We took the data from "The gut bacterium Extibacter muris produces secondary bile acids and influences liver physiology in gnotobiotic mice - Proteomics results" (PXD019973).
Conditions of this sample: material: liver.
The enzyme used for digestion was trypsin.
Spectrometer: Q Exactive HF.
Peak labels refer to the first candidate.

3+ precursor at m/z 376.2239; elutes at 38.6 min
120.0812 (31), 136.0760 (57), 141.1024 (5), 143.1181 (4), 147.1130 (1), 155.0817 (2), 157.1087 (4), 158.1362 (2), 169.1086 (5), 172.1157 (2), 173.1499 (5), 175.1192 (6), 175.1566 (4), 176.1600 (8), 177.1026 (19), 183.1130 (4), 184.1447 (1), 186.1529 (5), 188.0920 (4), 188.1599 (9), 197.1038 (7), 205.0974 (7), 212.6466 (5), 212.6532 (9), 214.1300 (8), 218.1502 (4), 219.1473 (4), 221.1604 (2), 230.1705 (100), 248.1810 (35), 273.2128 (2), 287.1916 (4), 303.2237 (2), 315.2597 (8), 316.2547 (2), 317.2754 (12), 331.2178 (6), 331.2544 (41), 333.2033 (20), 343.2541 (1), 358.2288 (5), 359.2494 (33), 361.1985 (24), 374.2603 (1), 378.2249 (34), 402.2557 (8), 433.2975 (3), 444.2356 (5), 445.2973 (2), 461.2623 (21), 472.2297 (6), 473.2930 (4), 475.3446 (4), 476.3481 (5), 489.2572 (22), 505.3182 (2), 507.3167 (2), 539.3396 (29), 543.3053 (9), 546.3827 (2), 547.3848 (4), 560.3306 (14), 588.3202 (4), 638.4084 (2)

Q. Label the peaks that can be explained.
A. F immonium 120.08; Y immonium 136.08; b2-NH3+ 197.10; b2+ 214.13; tag ion 230.17; a3+ 333.20; y1-NH3+ 359.25; b3+ 361.20; a4+ 461.26; b4-NH3+ 472.23; b4+ 489.26; y2+ 539.34; a5+ 560.33; b5+ 588.32; y3+ 638.41

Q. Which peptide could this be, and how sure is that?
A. RGFQVYK[TMT6plex], 85%